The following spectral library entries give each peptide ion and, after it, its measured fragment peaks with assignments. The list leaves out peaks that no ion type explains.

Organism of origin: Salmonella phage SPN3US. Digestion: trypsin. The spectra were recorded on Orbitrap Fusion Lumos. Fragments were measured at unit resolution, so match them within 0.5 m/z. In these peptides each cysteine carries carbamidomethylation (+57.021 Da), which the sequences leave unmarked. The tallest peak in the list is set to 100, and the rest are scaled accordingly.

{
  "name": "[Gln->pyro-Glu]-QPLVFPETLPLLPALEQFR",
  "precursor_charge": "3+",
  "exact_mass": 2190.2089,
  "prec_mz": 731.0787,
  "mzs": [860.50, 393.23, 421.24, 861.45, 430.83, 1183.61, 568.33, 120.05, 763.52, 294.16, 1184.64, 692.43, 422.23, 579.28, 569.33, 175.10, 450.26, 693.39, 973.58],
  "intensities": [100, 70, 59, 54, 43, 41, 29, 25, 22, 22, 21, 20, 16, 13, 12, 10, 10, 10, 9],
  "assignment": ["y7", "a4", "b4", "y7 M+1", "y7^2", "y10", "b5", "F immonium", "y6", "a3", "y10 M+1", "y5", "b4 M+1", "y4", "b5 M+1", "y1", "y3", "y5 M+1", "y8"]
}
Confidence: very high

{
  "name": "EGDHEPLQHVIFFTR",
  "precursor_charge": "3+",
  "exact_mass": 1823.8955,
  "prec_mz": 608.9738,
  "mzs": [683.40, 110.10, 782.51, 570.34, 906.48, 603.32, 684.51, 513.51, 522.21, 460.49, 629.64, 568.23, 783.52, 571.52, 907.42, 550.20, 919.51, 439.22, 175.18, 920.53, 760.37, 778.42, 423.33, 120.20, 259.21, 647.31],
  "intensities": [100, 87, 57, 54, 53, 53, 50, 36, 31, 27, 27, 23, 23, 23, 22, 20, 20, 15, 14, 13, 12, 12, 11, 10, 10, 9],
  "assignment": ["y5", "H immonium", "y6", "y4", "b8", "precursor-18^3", "y5 M+1", "b9-18^2", "b9^2", "y7^2", "y10^2", "b5", "y6 M+1", "y4 M+1", "b8 M+1", "b5-18", "y7", "b4", "y1", "y7 M+1", "b7-18", "b7", "y3", "F immonium", "y2-17", "b6-18"]
}
Confidence: very high